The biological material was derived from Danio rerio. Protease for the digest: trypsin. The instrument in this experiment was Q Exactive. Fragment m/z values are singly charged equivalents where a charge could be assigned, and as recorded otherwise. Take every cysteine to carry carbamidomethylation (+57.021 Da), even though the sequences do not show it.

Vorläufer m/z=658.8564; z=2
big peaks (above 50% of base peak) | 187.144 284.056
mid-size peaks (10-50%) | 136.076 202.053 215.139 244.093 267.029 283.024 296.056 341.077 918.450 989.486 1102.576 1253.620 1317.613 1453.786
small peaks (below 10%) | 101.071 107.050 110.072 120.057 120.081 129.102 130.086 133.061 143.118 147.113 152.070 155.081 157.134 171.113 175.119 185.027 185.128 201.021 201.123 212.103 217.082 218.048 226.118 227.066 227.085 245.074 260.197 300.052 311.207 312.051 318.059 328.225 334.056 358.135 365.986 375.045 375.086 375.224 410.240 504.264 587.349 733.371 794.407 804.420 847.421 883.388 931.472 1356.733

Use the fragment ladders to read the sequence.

Precursor m/z 658.8564 at 2+ works out to 1315.698 Da neutral mass.

From the C-terminus, the y series, with water plus one proton (19.018) as its origin:
y1 147.113: +128.095 = K
y2 260.197: +113.084 = L/I
y3 375.224: +115.027 = D
y4 504.264: +129.040 = E
y6 733.371: +229.107 = a gap that may be Q + T (this step gives no order)
y7 847.421: +114.050 = N
y8 918.450: +71.029 = A
y9 989.486: +71.036 = A
y10 1102.576: +113.090 = L/I
From the last y ion to the whole peptide (MH+): 214.13 = a gap that may be L/I + T (this step gives no order)

Take a proton (1.007) as the start and read the b series from the N-terminus:
b2 215.139: +214.132 = a gap that may be L/I + T (this step gives no order)
b3 328.225: +113.086 = L/I

Together the steps give [gap 214.132]LAAN[gap 229.107]EDLK, with each open stretch written as its mass. Mass does not tell L from I, so L stands for either.

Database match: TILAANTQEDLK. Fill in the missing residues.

TI weighs 214.132, for the gap of 214.132.
TQ weighs 229.106, for the gap of 229.107.
The peptide's calculated mass is 1315.698 Da.

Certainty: 99%
Annotation:
ion	m/z
y1	147.113
y2	260.197
y3	375.224
y4	504.264
y6	733.371
y7	847.421
y8	918.450
y9	989.486
y10	1102.576
b2	215.139
b3	328.225
y1-H2O	129.102
y1-NH3	130.086
a2	187.144
imm(Q)	101.071